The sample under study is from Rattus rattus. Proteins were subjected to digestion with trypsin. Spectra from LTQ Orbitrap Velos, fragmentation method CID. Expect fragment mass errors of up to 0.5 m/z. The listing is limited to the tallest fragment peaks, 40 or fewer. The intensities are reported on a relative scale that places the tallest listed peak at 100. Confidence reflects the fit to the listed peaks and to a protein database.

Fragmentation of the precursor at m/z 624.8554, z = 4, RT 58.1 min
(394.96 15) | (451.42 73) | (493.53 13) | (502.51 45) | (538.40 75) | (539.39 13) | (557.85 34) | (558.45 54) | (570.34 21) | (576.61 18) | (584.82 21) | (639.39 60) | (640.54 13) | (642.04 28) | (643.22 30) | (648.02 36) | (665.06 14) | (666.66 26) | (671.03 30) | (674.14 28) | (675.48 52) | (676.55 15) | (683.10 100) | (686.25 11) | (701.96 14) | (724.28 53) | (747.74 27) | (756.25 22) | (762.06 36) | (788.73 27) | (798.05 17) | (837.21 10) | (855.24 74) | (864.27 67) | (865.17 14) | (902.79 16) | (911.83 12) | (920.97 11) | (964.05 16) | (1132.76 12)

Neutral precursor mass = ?
Take the m/z, subtract 1.00728, multiply what remains by 4, and you get 2495.392 Da.

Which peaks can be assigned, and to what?
451.42 (y1), 538.40 (y2), 639.39 (y3), 683.10 (y10^2+), 747.74 (y11^2+), 798.05 (y12^2+), 855.24 (y13^2+), 911.83 (y14^2+), 576.61 (b3), 675.48 (b4), 788.73 (b5), 394.96 (b5^2+), 1132.76 (b8), 674.14 (y10-H2O^2+), 558.45 (b3-H2O), 642.04 (b10-H2O^2+), 756.25 (b12-H2O^2+), 864.27 (b14-H2O^2+), 902.79 (b6 or y14-H2O^2+), 539.39 (y2 M+1), 640.54 (y3 M+1), 676.55 (b4 M+1)

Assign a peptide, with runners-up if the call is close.
[+304.2054]-LASVLNTEPALDSELTSK[+304.2054]
How sure: almost certain
Not ruled out: none found

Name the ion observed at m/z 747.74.
m/z 747.74 is due to y11^2+, that is, the last 11 residues (EPALDSELTSK), charge 2+.

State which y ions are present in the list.
y1, y2, y3, y10, y11, y12, y13 and y14.